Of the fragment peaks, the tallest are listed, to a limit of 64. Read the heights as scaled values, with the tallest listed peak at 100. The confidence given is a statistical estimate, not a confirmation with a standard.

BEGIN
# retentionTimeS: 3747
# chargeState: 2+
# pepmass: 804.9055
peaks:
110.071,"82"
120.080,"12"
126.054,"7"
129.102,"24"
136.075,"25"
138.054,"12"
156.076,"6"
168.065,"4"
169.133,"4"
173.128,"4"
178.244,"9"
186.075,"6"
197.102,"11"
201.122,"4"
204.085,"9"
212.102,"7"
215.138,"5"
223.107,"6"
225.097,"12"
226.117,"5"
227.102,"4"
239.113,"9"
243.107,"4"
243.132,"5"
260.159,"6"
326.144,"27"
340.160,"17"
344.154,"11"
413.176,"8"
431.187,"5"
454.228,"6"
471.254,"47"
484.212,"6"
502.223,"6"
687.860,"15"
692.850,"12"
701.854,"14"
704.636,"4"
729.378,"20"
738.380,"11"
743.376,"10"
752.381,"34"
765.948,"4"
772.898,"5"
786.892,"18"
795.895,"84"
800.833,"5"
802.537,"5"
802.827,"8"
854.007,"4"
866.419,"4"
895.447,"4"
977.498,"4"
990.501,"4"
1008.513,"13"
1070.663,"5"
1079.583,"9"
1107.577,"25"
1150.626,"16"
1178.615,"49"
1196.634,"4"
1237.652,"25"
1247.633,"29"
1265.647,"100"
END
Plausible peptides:
* (-17.03)-QYYLRVTTVASHTS, probability 90%
Formula: C72H109N19O23 | Calculated monoisotopic mass: 1607.7944 Da | Matched intensity: 66% | Bond coverage: 6 of 13 | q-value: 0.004 | Protein's organism: Homo sapiens | Order taken from the database: Q1-T8
Ions assigned: 110.071 immonium H, 136.075 immonium Y, 173.128 VT-CO internal, 197.102 SH-CO internal, 201.122 VT internal, 225.097 SH internal, 239.113 HT internal, 326.144 y_3-H2O, 344.154 y_3, 413.176 y_4-H2O, 431.187 y_4, 484.212 y_5-H2O, 502.223 y_5, 692.850 b_12-H2O²⁺, 701.854 b_12²⁺, 743.376 b_13-H2O²⁺, 752.381 b_13²⁺, 795.895 parent-H2O²⁺, 990.501 b_8-H2O, 1008.513 b_8, 1079.583 a_9, 1107.577 b_9, 1150.626 a_10, 1178.615 b_10, 1237.652 a_11, 1247.633 b_11-H2O, 1265.647 b_11

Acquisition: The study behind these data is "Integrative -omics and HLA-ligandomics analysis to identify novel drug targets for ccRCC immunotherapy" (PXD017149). The sample was prepared from Homo sapiens. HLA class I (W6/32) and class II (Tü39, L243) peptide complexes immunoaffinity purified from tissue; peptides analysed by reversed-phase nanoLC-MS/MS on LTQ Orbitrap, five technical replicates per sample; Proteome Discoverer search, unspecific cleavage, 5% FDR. Protease: none. Run on LTQ Orbitrap, fragmented with HCD.